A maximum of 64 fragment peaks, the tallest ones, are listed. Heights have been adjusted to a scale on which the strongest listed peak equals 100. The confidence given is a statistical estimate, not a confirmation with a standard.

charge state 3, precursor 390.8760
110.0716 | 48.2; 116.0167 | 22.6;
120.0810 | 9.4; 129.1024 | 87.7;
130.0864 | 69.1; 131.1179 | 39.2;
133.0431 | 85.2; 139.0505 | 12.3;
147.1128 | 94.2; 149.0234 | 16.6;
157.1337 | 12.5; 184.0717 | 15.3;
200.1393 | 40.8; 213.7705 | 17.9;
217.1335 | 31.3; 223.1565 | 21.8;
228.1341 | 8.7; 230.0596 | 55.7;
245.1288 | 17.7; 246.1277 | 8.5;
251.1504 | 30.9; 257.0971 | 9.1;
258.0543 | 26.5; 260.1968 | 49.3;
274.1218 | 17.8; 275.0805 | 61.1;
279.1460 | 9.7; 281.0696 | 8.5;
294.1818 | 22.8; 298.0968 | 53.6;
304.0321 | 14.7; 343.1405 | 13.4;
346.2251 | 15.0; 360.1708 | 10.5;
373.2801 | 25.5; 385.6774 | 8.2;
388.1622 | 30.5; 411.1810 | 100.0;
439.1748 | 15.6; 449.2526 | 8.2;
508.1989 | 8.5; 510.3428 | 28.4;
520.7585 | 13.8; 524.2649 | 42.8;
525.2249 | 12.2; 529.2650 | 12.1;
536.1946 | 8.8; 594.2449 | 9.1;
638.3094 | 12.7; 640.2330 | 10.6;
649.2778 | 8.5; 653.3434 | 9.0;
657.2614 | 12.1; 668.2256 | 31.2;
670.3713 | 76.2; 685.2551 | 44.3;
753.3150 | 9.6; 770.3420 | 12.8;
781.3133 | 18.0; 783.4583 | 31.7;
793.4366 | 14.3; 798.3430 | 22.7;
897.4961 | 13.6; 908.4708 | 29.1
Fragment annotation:
* 147.1128 = y1 +K
* 260.1968 = y2 +L
* 373.2801 = y3 +I
* 510.3428 = y4 +H
* 670.3713 = y5 +C[+57.0215]
* 783.4583 = y6 +I
* 897.4961 = y7 +N
* 449.2526 = y7^2
* 529.2650 = y8^2 +C[+57.0215]
* 274.1218 = b2 +IC[+57.0215]
* 388.1622 = b3 +N
* 798.3430 = b6 +IC[+57.0215]H
* 129.1024 = y1-H2O
* 130.0864 = y1-NH3
* 653.3434 = y5-NH3
* 520.7585 = y8-NH3^2
* 781.3133 = b6-NH3
* 246.1277 = a2
* 360.1708 = a3
* 770.3420 = a6
* 411.1810 = IC[+57.0215]H internal
* 524.2649 = IC[+57.0215]HI internal
* 525.2249 = NIC[+57.0215]H internal
* 110.0716 = imm(H)
* 133.0431 = imm(C(cam))
Best match: IC[+57.0215]NIC[+57.0215]HILK
Match confidence: near certain
Other candidates: none close
Modifications: carbamidomethylation on C2 and carbamidomethylation on C5; Molecular formula: C50H87N15O13S2; Calculated monoisotopic mass: 1169.6049 Da; Matched intensity: 53%; Bonds covered: 8 of 8; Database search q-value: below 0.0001

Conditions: Sample source (organism): Helicobacter cinaedi CCUG 18818 = ATCC BAA-847. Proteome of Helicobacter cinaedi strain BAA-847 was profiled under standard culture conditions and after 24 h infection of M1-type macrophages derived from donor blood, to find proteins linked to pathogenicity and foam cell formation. Experimental condition: strain: ATCC BAA-847. Digestion of the proteins employed trypsin. The mass spectrometer used for acquisition was Q Exactive HF.